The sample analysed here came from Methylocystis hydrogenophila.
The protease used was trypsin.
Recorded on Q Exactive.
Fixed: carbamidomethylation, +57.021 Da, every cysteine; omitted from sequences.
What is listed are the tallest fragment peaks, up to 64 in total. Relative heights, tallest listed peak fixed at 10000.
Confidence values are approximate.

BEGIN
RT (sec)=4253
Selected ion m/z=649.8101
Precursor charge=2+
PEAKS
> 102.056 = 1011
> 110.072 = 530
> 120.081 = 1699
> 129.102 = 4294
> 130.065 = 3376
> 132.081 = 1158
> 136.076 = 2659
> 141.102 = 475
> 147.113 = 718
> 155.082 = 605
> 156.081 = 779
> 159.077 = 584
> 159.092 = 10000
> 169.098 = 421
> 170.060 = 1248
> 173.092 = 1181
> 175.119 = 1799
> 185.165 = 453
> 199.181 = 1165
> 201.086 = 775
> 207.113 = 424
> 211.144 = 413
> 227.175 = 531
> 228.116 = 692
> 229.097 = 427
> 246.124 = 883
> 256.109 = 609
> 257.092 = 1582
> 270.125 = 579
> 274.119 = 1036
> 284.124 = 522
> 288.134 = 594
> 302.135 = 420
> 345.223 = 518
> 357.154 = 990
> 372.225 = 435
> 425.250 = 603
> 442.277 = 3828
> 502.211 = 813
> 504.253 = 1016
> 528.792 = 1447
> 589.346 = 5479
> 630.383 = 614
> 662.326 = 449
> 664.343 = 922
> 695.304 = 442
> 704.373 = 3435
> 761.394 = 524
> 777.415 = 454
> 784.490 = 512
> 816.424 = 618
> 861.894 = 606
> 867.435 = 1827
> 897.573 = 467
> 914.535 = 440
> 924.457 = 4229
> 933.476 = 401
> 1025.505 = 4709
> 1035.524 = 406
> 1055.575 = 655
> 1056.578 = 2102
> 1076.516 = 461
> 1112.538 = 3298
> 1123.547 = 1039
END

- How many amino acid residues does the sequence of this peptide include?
  Length: 11 residues.

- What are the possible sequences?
    WSTGYDFPAVR	0.99

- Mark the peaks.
  175.119 = y1 +R, 345.223 = y3 +AV, 442.277 = y4 +P, 589.346 = y5 +F, 704.373 = y6 +D, 867.435 = y7 +Y, 924.457 = y8 +G, 1025.505 = y9 +T, 1112.538 = y10 +S, 274.119 = b2 +WS, 425.250 = y4-NH3, 504.253 = y9-H2O++, 256.109 = b2-H2O, 357.154 = b3-H2O, 246.124 = a2, 141.102 = int PA-CO, 159.077 = int TG, 169.098 = int PA, 120.081 = imm(F), 136.076 = imm(Y), 159.092 = imm(W)
Likely interfering peptide: ATEVIVVTIGPAK (2+), giving 147.113 = y1, 173.092 = b2, 302.135 = b3, 372.225 = y4, 784.490 = y8, 897.573 = y9